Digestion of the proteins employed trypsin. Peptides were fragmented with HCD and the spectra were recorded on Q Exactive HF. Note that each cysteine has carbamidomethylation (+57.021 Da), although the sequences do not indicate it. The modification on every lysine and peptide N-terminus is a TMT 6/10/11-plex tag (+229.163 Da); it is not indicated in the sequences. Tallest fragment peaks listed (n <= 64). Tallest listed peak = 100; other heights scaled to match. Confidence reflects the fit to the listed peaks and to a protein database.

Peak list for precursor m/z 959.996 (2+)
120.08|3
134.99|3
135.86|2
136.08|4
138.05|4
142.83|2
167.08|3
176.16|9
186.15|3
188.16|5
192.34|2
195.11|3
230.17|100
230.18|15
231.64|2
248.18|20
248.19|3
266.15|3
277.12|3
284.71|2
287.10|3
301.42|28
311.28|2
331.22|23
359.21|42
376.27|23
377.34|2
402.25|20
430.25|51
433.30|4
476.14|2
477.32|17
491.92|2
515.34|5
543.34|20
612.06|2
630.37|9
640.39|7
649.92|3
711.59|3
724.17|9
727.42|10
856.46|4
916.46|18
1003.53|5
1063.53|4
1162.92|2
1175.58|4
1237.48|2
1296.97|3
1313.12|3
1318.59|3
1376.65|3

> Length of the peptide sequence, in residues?
The peptide has 13 residues.

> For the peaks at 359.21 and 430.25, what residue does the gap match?
A residue mass of 71.04, that of alanine (A), matches the observed gap of 71.04.

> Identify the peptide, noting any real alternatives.
EAISNGDFESYTK - confident, 99%

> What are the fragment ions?
  376.27 y1
  477.32 y2
  640.39 y3
  727.42 y4
  856.46 y5
  1003.53 y6
  1175.58 y8
  1376.65 y10
  359.21 b1
  430.25 b2
  543.34 b3
  630.37 b4
  916.46 b7
  1063.53 b8
  331.22 a1
  402.25 a2
  515.34 a3
  277.12 int. FE
  287.10 int. NGD
  120.08 Imm-F
  136.08 Imm-Y
  230.17 tag ion

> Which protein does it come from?
Calcium/calmodulin-dependent protein kinase type II subunit alpha (Camk2a, P11798), residues 359 to 371.